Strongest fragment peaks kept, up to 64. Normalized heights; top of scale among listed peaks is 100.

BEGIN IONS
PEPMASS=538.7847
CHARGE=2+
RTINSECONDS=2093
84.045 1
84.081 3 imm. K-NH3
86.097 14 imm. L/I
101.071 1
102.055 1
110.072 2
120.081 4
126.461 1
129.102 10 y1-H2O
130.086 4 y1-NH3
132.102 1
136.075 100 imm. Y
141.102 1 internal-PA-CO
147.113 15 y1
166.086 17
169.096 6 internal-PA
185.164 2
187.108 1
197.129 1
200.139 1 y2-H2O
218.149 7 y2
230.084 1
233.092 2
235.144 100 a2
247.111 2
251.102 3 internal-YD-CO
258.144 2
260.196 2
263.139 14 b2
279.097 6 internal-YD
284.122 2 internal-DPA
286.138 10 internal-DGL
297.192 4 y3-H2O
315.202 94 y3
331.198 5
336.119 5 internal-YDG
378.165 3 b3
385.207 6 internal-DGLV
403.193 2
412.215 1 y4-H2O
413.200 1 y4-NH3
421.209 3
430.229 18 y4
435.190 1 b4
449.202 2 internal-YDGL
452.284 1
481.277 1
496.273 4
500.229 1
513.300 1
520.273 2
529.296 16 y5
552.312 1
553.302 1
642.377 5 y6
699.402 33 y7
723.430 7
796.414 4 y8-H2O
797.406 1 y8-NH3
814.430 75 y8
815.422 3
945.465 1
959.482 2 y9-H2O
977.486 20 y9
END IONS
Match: VYDGLVDPAK, 99%
Error: -0.1 ppm; Organism: Sordaria macrospora; Neutral mass: 1075.555 Da; Residues the ladder does not order: none

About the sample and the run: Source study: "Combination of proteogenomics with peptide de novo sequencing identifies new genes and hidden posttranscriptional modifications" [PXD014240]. Sample organism: Sordaria macrospora. The sample: strain: R19027 (wild type); genotype: wild type; genome: PRJNA391581; material: mycelium; time: 7 days; medium: BMM liquid medium; method: trypsin digestion, pH 8. The protein sample was treated with trypsin for digestion.